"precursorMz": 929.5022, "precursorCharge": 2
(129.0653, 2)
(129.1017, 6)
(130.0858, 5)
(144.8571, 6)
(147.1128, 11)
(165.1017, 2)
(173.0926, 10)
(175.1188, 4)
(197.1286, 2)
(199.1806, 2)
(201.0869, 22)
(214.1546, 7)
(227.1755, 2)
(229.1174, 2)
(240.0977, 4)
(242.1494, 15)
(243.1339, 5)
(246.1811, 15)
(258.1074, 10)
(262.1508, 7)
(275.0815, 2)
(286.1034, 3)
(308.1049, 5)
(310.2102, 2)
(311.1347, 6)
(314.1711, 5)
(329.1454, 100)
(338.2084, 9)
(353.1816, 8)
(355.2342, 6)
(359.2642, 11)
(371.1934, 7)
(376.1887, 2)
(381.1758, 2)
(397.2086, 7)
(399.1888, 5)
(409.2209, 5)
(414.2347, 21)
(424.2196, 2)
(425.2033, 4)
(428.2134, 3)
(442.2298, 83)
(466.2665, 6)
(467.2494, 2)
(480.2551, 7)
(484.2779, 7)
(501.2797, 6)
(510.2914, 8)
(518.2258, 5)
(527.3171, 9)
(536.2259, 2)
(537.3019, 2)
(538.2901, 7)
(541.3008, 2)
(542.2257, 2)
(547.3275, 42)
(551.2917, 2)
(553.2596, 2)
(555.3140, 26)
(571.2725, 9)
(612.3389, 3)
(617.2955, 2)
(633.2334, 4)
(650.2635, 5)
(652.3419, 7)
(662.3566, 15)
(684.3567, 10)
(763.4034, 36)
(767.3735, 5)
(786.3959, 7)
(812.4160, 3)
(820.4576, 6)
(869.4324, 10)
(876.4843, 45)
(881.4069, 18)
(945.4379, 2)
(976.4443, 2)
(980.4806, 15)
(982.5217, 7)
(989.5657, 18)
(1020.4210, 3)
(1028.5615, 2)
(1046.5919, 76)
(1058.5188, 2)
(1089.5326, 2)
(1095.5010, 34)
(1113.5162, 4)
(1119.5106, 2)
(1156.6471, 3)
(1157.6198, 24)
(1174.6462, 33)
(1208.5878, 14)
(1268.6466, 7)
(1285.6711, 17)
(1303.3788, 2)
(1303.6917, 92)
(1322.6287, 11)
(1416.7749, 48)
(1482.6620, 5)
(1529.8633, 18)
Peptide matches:
* AEQLIEQGIITDGMIVK, probability 99%
Mods: none; Elemental formula: C81H140N20O27S; Monoisotopic mass: 1856.9918 Da; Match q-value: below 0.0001; Protein match: Acetylglutamate kinase (argB, P0A6C9); Position in protein: 201-217; Neutral mass: 1856.990 Da
Assignments: {"147.1128": "y1", "246.1811": "y2", "359.2642": "y3", "547.3275": "y5", "662.3566": "y6", "763.4034": "y7", "876.4843": "y8", "989.5657": "y9", "1046.5919": "y10", "1174.6462": "y11", "1303.6917": "y12", "1416.7749": "y13", "1529.8633": "y14", "201.0869": "b2", "329.1454": "b3", "442.2298": "b4", "555.3140": "b5", "684.3567": "b6", "812.4160": "b7", "869.4324": "b8", "982.5217": "b9", "129.1017": "y1-H2O", "130.0858": "y1-NH3", "1156.6471": "y11-H2O", "1157.6198": "y11-NH3", "1285.6711": "y12-H2O", "820.4576": "y15-H2O++", "311.1347": "b3-H2O", "424.2196": "b4-H2O", "425.2033": "b4-NH3", "537.3019": "b5-H2O", "538.2901": "b5-NH3", "173.0926": "a2", "414.2347": "a4", "527.3171": "a5", "199.1806": "internal LI-CO", "214.1546": "internal QL-CO", "227.1755": "internal LI", "240.0977": "internal EQ-H2O", "242.1494": "internal QL", "243.1339": "internal IE", "258.1074": "internal EQ", "353.1816": "internal EQL-H2O", "355.2342": "internal QLI", "371.1934": "internal EQL", "428.2134": "internal IEQG", "484.2779": "internal EQLI"}
Probably mixed in: LDFC[Carbamidomethyl]NLDVNDTAAFSR (2+, m/z 929.43): y1 175.1188, b2 229.1174, y2 262.1508, b3 376.1887, y3 409.2209, y4 480.2551, y5 551.2917, b5 650.2635, y6 652.3419, y7 767.3735, y8 881.4069, y9 980.4806, y10 1095.5010, y11 1208.5878, y12 1322.6287, y13 1482.6620

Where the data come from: Sample from Escherichia coli. Experimental condition: strain: K-12; material: cell pellet; medium: M9 minimal medium with glucose. The peptides result from digestion with trypsin. Instrument used: Q Exactive Plus. Fragmentation used: HCD.